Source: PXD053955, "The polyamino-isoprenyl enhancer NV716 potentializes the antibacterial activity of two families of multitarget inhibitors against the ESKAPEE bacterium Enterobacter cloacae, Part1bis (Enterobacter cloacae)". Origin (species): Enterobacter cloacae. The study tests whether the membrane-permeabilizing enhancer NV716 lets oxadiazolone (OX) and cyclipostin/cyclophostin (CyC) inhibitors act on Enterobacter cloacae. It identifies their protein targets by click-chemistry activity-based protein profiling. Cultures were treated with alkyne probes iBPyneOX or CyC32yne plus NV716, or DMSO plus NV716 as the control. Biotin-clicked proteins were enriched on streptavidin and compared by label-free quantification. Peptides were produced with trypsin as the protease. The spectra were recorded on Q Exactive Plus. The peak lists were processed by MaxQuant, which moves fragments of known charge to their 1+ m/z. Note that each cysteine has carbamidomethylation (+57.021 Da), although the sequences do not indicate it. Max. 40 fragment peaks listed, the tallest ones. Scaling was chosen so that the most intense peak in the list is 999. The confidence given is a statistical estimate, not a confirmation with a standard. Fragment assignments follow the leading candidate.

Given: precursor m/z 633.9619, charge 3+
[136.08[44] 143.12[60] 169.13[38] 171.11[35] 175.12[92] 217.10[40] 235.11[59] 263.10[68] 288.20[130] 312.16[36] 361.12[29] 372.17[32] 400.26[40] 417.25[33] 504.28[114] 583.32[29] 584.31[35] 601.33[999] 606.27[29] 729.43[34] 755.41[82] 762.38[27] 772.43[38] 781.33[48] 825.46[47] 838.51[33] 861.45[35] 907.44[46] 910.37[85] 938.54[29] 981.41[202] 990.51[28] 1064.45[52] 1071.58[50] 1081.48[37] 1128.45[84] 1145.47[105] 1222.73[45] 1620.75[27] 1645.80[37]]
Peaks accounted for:
- y(1), 175.12
- b(2), 235.11
- b(4), 504.28
- b(2)-H2O, 217.10
- imm. Y, 136.08
Best hit: YALREDGNEPGAWEHR
Posterior probability: 60%
Runners-up: nothing close
Precursor neutral mass: 1898.864 Da